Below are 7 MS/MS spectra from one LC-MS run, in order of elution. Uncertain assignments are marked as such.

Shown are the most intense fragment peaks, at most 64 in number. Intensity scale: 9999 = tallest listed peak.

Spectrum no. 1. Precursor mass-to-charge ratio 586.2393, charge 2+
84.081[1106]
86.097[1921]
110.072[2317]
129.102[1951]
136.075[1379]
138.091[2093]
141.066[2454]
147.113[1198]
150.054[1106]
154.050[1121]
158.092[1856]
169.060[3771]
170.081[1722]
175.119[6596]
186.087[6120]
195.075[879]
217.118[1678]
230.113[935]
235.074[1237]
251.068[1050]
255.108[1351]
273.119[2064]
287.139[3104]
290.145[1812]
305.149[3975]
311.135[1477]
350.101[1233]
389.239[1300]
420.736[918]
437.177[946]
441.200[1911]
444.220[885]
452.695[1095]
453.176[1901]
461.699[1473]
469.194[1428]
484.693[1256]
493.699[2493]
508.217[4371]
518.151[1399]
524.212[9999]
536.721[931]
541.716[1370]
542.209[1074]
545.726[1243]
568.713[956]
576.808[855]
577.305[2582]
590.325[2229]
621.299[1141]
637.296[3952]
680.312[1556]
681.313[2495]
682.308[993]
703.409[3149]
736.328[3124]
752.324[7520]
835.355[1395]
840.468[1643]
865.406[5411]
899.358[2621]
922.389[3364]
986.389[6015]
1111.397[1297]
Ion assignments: {"175.119": "y1", "290.145": "y2", "437.177": "y3", "508.217": "y4", "621.299": "y5", "736.328": "y6", "899.358": "y7", "986.389": "y8", "493.699": "y8²⁺", "186.087": "b2", "273.119": "b3", "444.220": "y4-CH4SO", "835.355": "y7-CH4SO", "922.389": "y8-CH4SO", "461.699": "y8-CH4SO²⁺", "484.693": "y8-H2O²⁺", "541.716": "y9-H2O²⁺", "542.209": "y9-NH3²⁺", "169.060": "b2-NH3", "255.108": "b3-H2O", "158.092": "a2", "86.097": "immonium L/I"}
Suggested sequence: ANSM[Dioxidation]DIAM[Oxidation]DR
Confidence: 90%
Calculated mass: 1170.4645 Da | Intensity explained: 39% | Cleavages seen: 8 of 9

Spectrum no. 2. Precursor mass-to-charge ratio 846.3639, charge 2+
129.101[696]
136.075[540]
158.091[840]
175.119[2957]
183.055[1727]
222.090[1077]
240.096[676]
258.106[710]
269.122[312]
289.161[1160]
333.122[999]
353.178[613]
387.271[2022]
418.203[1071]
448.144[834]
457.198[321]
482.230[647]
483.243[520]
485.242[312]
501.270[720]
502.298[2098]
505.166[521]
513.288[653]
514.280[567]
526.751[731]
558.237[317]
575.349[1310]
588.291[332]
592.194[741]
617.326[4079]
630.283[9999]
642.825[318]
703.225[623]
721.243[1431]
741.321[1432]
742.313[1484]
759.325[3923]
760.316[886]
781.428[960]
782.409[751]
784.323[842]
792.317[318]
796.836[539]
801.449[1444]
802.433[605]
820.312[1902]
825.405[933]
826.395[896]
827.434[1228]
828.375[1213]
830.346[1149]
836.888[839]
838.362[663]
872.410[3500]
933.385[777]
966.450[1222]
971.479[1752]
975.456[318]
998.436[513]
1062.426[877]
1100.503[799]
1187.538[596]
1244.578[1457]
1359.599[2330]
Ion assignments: {"175.119": "y1", "289.161": "y2", "418.203": "y3", "630.283": "y5", "759.325": "y6", "872.410": "y7", "971.479": "y8", "1100.503": "y9", "1187.538": "y10", "1244.578": "y11", "1359.599": "y12", "333.122": "b2", "448.144": "b3", "505.166": "b4", "592.194": "b5", "721.243": "b6", "820.312": "b7", "933.385": "b8", "1062.426": "b9", "158.091": "y1-NH3", "741.321": "y6-H2O", "269.122": "b2-CH4SO", "703.225": "b6-H2O", "998.436": "b9-CH4SO", "792.317": "a7"}
Suggested sequence: [Carbamidomethyl]-M[Oxidation]QDGSEVLEPDENR
Confidence: 70%

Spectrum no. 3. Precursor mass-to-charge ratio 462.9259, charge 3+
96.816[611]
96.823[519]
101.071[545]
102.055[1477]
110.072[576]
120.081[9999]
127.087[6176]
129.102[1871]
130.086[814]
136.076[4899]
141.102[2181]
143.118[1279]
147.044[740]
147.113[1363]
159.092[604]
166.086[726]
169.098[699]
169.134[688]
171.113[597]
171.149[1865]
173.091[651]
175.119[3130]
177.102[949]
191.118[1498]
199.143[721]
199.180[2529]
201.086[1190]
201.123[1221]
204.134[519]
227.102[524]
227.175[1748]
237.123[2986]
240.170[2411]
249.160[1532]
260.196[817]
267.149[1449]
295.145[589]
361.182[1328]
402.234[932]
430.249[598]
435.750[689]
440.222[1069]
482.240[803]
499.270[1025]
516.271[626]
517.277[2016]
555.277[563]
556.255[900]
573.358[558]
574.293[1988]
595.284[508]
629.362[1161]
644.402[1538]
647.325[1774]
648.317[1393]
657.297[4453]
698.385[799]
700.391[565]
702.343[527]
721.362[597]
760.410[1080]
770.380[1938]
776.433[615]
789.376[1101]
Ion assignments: {"147.113": "y1", "260.196": "y2", "573.358": "y5", "644.402": "y6", "435.750": "y8²⁺", "430.249": "b3", "517.277": "b4", "129.102": "y1-H2O", "130.086": "y1-NH3", "141.102": "b2-H2O²⁺", "499.270": "b4-H2O", "555.277": "b10-H2O²⁺", "102.055": "immonium E"}
Suggested sequence: [Carbamidomethyl]-KLMSPEAEAILK
Confidence: 20%
Lower-ranked matches: K[Carbamidomethyl]LMSPEAEAILK, probability 10%
These differ only in where the modification sits.

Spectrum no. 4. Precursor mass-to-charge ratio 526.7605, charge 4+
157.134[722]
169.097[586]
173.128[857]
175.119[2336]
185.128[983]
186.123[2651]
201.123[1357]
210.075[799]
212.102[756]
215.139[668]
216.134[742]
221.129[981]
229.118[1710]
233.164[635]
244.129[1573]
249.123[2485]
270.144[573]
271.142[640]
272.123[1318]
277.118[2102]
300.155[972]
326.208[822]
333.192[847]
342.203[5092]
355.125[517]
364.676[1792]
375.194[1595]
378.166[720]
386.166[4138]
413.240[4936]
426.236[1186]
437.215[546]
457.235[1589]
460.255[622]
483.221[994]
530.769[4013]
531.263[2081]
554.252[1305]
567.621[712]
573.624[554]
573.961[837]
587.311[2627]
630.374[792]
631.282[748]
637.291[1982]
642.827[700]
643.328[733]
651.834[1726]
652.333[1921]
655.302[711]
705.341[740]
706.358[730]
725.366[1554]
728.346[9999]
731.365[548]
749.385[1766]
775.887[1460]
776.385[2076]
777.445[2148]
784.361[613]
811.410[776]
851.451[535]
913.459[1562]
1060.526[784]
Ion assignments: {"175.119": "y1", "437.215": "y3", "728.346": "y6", "364.676": "y6²⁺", "913.459": "y8", "457.235": "y8²⁺", "1060.526": "y9", "530.769": "y9²⁺", "587.311": "y10²⁺", "651.834": "y11²⁺", "725.366": "y12²⁺", "775.887": "y13²⁺", "811.410": "y14²⁺", "573.624": "y15³⁺", "272.123": "b2", "386.166": "b3", "483.221": "b4", "554.252": "b5", "655.302": "b6", "642.827": "y11-H2O²⁺", "643.328": "y11-NH3²⁺", "637.291": "b6-H2O", "784.361": "b7-H2O", "244.129": "a2", "169.097": "int(PA)", "186.123": "int(GK)", "212.102": "int(NP)", "221.129": "int(TF-CO)", "249.123": "int(TF)", "270.144": "int(PAT)", "277.118": "int(FE)", "333.192": "int(FGK)", "378.166": "int(TFE)", "573.961": "y15³⁺ M+1", "652.333": "y11²⁺ M+1", "776.385": "y13²⁺ M+1"}
Suggested sequence: [Carbamidomethyl]-VDNPATFELFGKPGHFDR
Confidence: 65%
Lower-ranked matches: VD[Carbamidomethyl]NPATFELFGKPGHFDR, probability 5%
These differ only in where the modification sits.

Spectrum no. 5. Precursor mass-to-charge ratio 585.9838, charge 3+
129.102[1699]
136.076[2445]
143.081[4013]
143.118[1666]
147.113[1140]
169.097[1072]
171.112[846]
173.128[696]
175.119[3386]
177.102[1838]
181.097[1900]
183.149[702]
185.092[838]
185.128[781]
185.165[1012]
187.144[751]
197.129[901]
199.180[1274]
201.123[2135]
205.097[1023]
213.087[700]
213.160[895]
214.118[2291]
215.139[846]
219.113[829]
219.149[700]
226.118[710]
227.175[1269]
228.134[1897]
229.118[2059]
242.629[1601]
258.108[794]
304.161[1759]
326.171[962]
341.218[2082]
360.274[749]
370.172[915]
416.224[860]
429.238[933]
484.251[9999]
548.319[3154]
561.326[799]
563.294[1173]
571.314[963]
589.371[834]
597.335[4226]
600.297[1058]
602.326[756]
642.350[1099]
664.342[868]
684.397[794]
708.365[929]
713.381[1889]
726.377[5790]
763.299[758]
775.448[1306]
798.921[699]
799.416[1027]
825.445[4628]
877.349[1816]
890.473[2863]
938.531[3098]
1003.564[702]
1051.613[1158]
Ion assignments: {"175.119": "y1", "684.397": "y6", "799.416": "y7", "258.108": "b3", "571.314": "b6"}
Suggested sequence: AGELSLGQSLDLPALDR as its M+1 isotope
Confidence: 55%

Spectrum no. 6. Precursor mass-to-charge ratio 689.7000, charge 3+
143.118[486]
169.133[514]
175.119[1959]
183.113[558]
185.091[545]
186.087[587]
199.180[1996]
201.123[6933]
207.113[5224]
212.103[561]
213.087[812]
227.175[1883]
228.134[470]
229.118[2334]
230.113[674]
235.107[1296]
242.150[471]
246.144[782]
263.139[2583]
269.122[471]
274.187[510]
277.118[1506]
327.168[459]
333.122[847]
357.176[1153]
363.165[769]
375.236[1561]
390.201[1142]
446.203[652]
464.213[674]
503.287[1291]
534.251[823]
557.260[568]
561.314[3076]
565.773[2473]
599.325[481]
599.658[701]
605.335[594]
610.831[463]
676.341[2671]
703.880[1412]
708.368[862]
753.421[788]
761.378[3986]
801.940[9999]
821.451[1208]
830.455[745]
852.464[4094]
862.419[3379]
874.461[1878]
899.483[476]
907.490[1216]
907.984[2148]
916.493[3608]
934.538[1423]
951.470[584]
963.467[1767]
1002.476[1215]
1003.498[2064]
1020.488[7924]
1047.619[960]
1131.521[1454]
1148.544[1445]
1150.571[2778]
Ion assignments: {"175.119": "y1", "951.470": "y8", "610.831": "y10²⁺", "703.880": "y12²⁺", "753.421": "y13²⁺", "801.940": "y14²⁺", "852.464": "y15²⁺", "916.493": "y16²⁺", "235.107": "b2", "363.165": "b3", "464.213": "b4", "907.490": "y16-H2O²⁺", "907.984": "y16-NH3²⁺", "446.203": "b4-H2O", "207.113": "a2", "327.168": "int(QTP)"}
Suggested sequence: SFQTPVSVLRPFNTYGPR as its M+1 isotope
Confidence: 90%
Calculated mass: 2065.0745 Da | Intensity explained: 32% | Cleavages seen: 8 of 17

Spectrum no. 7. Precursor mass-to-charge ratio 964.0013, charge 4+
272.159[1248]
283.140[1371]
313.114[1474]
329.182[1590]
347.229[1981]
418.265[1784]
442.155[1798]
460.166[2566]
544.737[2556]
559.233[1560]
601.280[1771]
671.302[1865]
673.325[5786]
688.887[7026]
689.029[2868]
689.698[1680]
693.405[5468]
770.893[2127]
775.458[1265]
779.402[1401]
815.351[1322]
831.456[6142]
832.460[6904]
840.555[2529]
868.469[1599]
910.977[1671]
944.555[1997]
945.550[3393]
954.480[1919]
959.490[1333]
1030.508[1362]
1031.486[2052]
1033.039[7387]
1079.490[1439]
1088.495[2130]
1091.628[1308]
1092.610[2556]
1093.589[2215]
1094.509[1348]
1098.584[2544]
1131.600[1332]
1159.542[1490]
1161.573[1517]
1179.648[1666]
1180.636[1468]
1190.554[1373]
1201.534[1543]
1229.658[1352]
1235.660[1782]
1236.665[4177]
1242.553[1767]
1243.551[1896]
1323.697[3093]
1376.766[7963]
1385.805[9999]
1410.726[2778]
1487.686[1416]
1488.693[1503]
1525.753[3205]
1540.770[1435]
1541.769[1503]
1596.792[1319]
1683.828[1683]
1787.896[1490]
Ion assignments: {"868.469": "y8", "1376.766": "y13", "688.887": "y13²⁺", "910.977": "y17²⁺", "1033.039": "y19²⁺", "689.029": "y19³⁺", "1161.573": "y21²⁺", "1098.584": "y30³⁺", "1131.600": "y31³⁺", "460.166": "b4", "559.233": "b5", "1787.896": "b16", "1596.792": "b29²⁺", "313.114": "b3-H2O", "442.155": "b4-H2O", "959.490": "parent-NH3⁴⁺"}
Suggested sequence: NDTEVGQVQHPLLVEQPFSDEIPGLLQHADLAVSR as its M+1 isotope
Confidence: 60%

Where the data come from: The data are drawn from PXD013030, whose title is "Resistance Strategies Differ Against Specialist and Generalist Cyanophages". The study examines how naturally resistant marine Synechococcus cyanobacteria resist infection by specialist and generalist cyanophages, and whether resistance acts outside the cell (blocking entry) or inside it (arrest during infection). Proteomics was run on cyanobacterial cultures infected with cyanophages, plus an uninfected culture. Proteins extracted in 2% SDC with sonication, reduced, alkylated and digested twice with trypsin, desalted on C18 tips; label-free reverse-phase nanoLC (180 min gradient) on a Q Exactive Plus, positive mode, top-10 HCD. Conditions of this sample: organism: Synechococcus; treatment: cyanophage infection. Proteins were subjected to digestion with trypsin. Acquired with HCD fragmentation.